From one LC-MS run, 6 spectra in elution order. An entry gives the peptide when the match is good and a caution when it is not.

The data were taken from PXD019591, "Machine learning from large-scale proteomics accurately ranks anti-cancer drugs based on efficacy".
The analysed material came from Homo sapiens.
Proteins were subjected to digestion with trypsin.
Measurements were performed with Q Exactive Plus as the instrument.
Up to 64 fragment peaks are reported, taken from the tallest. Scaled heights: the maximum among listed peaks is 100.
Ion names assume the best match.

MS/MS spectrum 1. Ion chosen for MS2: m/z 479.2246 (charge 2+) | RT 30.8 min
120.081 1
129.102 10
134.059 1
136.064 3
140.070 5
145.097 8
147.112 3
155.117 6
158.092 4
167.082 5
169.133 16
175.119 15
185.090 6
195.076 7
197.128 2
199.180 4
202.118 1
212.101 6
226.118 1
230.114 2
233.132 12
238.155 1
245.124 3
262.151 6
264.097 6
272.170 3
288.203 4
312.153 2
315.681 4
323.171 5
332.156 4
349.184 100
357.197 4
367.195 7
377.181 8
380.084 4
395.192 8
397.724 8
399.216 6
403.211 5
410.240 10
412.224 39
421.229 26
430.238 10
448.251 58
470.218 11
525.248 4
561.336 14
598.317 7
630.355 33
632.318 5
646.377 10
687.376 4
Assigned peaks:
349.18 y(3)+
448.25 y(4)+
630.36 y(6)-H3PO4+
175.12 y(1)+
561.34 y(5)+
470.22 precursor-H2O++
430.24 precursor-H3PO4++
598.32 b(6)-H3PO4+
212.10 b(2)-H2O+
262.15 y(2)+
315.68 y(6)-H3PO4++
332.16 y(3)-NH3+
158.09 y(1)-NH3+
380.08 b(3)-NH3+
245.12 y(2)-NH3+
230.11 b(2)+
202.12 a(2)+
Best candidate: QTS(ph)LVSSR
Confidence: near certain
Competing matches: none
Molecular formula: C35H65N12O17P
Theoretical neutral mass: 956.4328 Da
Bond coverage: 6 of 7
Organism: Homo sapiens

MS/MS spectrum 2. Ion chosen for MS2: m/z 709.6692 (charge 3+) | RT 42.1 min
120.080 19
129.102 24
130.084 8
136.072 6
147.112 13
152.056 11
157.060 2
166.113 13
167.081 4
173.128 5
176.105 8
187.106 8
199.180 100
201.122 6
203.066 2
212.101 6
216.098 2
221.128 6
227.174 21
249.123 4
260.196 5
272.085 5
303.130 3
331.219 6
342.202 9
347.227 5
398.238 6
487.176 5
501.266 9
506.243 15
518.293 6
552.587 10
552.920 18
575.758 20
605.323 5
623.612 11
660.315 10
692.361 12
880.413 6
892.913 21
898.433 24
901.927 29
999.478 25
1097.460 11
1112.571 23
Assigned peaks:
199.18 a(2)+
901.93 y(19)-H3PO4++
999.48 y(10)-H3PO4+
898.43 y(9)-H3PO4+
129.10 y(1)-H2O+
1112.57 y(11)-H3PO4+
227.17 b(2)+
147.11 y(1)+
692.36 y(7)+
1097.46 y(10)+
660.32 b(7)+
342.20 b(3)+
501.27 y(5)-NH3+
187.11 internal SV
130.08 y(1)-NH3+
518.29 y(5)+
201.12 internal SL
605.32 y(6)+
260.20 y(2)+
173.13 internal SL-CO
347.23 y(3)+
303.13 internal SGSA
216.10 internal GSA
203.07 internal DS
Best candidate: LIDSSGSASVLTHS(ph)SSGNSLK
Confidence: likely
Competing matches: LIDSSGSASVLT(ph)HSSSGNSLK - long shot; LIDSSGSASVLTHSS(ph)SGNSLK - long shot
Organism: Homo sapiens

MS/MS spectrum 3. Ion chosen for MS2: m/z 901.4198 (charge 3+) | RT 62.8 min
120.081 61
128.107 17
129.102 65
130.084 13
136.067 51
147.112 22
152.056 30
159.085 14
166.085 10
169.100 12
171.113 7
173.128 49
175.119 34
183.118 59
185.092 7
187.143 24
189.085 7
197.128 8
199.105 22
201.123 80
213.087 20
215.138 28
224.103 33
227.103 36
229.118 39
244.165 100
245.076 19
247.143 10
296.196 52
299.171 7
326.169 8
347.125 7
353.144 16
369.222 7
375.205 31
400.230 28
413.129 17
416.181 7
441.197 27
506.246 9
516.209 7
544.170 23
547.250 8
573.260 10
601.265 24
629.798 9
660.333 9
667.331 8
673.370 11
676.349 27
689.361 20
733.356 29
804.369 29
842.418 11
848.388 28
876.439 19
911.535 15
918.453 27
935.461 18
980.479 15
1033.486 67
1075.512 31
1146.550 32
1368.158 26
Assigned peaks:
244.17 y(2)+
201.12 b(2)+
1033.49 y(9)+
129.10 y(1)-H2O+
120.08 F immonium
296.20 b(3)-H2O+
173.13 a(2)+
375.21 y(3)+
918.45 y(8)+
676.35 y(6)+
147.11 y(1)+
980.48 y(18)++
130.08 y(1)-NH3+
506.25 y(4)+
299.17 internal QGL
Best candidate: VTLFS(ph)DSKPLGSEDIDNQGLMMPK
Confidence: likely
Competing matches: VTLFSDSKPLGS(ph)EDIDNQGLMMPK - long shot

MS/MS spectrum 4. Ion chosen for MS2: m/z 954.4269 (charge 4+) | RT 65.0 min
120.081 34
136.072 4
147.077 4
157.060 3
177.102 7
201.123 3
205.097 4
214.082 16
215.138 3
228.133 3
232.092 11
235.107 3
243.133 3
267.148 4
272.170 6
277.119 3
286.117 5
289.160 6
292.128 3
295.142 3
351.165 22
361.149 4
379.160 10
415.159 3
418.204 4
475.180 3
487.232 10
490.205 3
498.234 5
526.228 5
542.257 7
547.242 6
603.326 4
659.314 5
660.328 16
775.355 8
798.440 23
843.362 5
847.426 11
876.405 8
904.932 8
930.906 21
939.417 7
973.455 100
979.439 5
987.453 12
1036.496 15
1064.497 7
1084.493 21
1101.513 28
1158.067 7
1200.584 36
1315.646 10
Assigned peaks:
973.46 y(8)+
1200.58 y(10)+
120.08 F immonium
1101.51 y(9)+
351.17 a(4)+
1084.49 y(9)-NH3+
660.33 y(5)+
214.08 b(3)-H2O+
232.09 b(3)+
487.23 y(8)++
1315.65 y(23)++
379.16 b(4)+
775.36 y(6)+
876.41 y(7)+
1158.07 y(20)++
177.10 internal GF-CO
542.26 y(9)-H2O++
289.16 y(2)+
547.24 y(4)+
526.23 b(5)+
498.23 a(5)+
147.08 a(2)+
361.15 b(4)-H2O+
418.20 y(3)+
267.15 internal FF-CO
205.10 internal GF
215.14 internal IE-CO
277.12 internal FE
292.13 internal SGF
228.13 internal NI
201.12 internal IS
295.14 internal FF
157.06 b(2)-H2O+
235.11 internal FS
243.13 internal IE
Best candidate: SSGFFSS(ph)FEESDIENHLISGHNIVQPTDIEENR
Confidence: toss-up
Competing matches: SSGFFS(ph)SFEESDIENHLISGHNIVQPTDIEENR - long shot; SSGFFSSFEES(ph)DIENHLISGHNIVQPTDIEENR - long shot
Organism: Homo sapiens

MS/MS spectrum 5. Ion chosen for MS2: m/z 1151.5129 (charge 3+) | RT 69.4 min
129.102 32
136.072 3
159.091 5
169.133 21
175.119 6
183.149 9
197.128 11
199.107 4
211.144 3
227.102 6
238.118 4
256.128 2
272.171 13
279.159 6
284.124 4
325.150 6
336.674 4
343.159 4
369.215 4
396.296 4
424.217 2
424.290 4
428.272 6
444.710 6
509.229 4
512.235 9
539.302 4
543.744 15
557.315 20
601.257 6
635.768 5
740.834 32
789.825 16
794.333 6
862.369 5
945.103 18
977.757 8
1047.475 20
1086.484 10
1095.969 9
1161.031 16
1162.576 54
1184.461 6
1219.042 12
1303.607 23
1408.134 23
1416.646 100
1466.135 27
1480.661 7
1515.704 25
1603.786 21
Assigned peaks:
1466.14 y(25)-H3PO4++
557.32 y(4)+
789.83 y(13)-H3PO4++
543.74 y(9)-H3PO4++
272.17 y(2)+
1086.48 y(9)-H3PO4+
512.24 internal PEGLD
428.27 y(3)+
175.12 y(1)+
279.16 y(4)++
1184.46 y(9)+
444.71 y(7)++
601.26 y(10)-H3PO4++
159.09 W immonium
284.12 internal PEG
336.67 y(5)++
424.29 b(4)+
396.30 a(4)+
539.30 y(4)-H2O+
509.23 y(8)++
211.14 b(2)-NH3+
Best candidate: KVPVPEGLDLDAWINEPLS(ph)DS(ph)ESEDERPR
Confidence: very likely
Competing matches: none
Molecular formula: C142H224N38O58P2
Theoretical neutral mass: 3451.5222 Da
Bond coverage: 9 of 28
Organism: Homo sapiens

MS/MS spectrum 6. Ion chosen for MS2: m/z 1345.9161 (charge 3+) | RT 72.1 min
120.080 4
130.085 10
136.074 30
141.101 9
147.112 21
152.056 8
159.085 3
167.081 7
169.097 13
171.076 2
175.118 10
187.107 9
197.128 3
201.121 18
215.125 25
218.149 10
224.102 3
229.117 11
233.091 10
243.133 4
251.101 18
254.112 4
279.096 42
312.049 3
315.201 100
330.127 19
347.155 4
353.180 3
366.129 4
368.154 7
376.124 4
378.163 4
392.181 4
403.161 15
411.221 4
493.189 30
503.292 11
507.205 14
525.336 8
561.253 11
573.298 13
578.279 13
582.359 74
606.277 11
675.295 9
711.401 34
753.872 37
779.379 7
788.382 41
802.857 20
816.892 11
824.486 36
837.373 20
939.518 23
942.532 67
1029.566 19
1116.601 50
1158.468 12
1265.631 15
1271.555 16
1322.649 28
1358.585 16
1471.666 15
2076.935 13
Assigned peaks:
315.20 y(3)+
582.36 y(6)+
279.10 b(2)+
788.38 b(7)-H2O+
753.87 y(16)-H3PO4++
824.49 y(8)+
711.40 y(7)+
136.07 Y immonium
493.19 b(4)+
1322.65 y(14)-H3PO4+
939.52 y(9)+
147.11 y(1)+
802.86 y(16)++
837.37 y(17)-H3PO4++
330.13 internal DVD
201.12 y(2)-NH3+
251.10 a(2)+
1265.63 y(13)-H3PO4+
169.10 internal PA
2076.94 b(18)+
578.28 a(5)+
229.12 internal DL
606.28 b(5)+
218.15 y(2)+
130.09 y(1)-NH3+
141.10 internal PA-CO
675.30 b(6)-H2O+
525.34 y(5)+
368.15 internal TEH
243.13 internal IE
378.16 b(3)+
Best candidate: YDVDLSLTTQDTEHDMVISTS(ph)PSGGS(ph)EADIEGPLPAK
Confidence: likely
Competing matches: YDVDLSLTTQDTEHDMVIS(ph)TSPSGGS(ph)EADIEGPLPAK - long shot